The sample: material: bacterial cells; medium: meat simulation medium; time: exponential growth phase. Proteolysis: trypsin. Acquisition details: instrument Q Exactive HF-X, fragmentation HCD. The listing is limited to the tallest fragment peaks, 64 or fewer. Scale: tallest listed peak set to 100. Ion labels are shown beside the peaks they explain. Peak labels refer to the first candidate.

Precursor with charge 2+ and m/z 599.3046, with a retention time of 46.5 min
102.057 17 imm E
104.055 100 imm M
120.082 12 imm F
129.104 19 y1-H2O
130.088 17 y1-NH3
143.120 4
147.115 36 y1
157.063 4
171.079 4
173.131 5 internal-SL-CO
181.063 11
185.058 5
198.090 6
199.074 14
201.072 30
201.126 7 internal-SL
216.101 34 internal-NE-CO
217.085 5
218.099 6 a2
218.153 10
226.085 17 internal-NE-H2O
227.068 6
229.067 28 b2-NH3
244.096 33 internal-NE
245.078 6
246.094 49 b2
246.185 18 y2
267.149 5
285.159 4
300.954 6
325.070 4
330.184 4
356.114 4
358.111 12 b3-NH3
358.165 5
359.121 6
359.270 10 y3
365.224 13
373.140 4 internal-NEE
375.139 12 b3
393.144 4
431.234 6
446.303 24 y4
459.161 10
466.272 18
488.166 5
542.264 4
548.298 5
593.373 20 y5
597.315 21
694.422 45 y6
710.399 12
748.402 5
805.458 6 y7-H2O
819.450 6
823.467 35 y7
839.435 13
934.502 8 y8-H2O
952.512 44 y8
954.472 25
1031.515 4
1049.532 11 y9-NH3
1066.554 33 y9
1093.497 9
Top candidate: MNEETFSLVK [99%]
Modified residues: none
Monoisotopic mass: 1196.5747 Da
Intensity explained: 69%
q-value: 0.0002
Precursor neutral mass: 1196.595 Da